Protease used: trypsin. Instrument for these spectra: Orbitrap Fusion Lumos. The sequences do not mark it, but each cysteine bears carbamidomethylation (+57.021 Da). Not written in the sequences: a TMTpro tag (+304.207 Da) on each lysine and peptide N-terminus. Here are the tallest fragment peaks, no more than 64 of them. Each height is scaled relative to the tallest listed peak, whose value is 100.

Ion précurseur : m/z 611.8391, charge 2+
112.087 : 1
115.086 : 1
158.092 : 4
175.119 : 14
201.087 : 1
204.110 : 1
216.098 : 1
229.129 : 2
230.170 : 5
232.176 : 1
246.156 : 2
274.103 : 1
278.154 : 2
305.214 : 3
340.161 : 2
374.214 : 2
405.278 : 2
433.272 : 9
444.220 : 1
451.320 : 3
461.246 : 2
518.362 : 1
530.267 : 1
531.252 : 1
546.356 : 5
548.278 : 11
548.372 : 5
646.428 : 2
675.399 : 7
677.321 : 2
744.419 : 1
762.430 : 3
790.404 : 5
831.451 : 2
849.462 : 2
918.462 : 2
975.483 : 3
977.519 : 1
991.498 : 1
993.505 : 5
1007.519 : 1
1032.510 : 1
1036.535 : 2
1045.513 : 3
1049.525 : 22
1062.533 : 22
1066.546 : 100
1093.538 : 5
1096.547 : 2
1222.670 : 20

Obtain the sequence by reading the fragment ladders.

In neutral form, the 2+ precursor at m/z 611.8391 has a mass of 1221.664 Da.

The y ions, taken from the C-terminus, build up from water plus a proton (19.018):
y1 175.119: +156.101 = R
y2 246.156: +71.037 = A
y3 374.214: +128.058 = Q
y4 461.246: +87.032 = S
y5 548.278: +87.032 = S
y6 677.321: +129.043 = E
y7 790.404: +113.083 = L/I
Going from the last y ion to the whole peptide (MH+): 432.27 = Q with the terminal +304.21

Reading from the N-terminal end, the b series starts at a proton (1.007):
b1 433.272: +432.265 = Q with the terminal +304.21
b2 546.356: +113.084 = L/I
b3 675.399: +129.043 = E
b4 762.430: +87.031 = S
b5 849.462: +87.032 = S
b6 977.519: +128.057 = Q
From the last b ion up to MH+ less water: 227.14 = a gap consistent with A + R, or L/I + N, or Q + V

Match: QLESSQAR, calculated mass 1221.664 Da. Caveat: nothing in these steps tells L from I.

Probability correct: 99%
Ions assigned: imm R-NH3 at 112.09, y1-NH3+ at 158.09, y1+ at 175.12, y2-NH3+ at 229.13, y2+ at 246.16, tag ion at 305.21, y3+ at 374.21, a1+ at 405.28, b1+ at 433.27, y4-NH3+ at 444.22, y4+ at 461.25, a2+ at 518.36, y5-H2O+ at 530.27, y5-NH3+ at 531.25, b2+ at 546.36, y5+ at 548.28, b3+ at 675.40, y6+ at 677.32, b4-H2O+ at 744.42, b4+ at 762.43, y7+ at 790.40, b5-H2O+ at 831.45, b5+ at 849.46, b6+ at 977.52, prec+ at 1222.67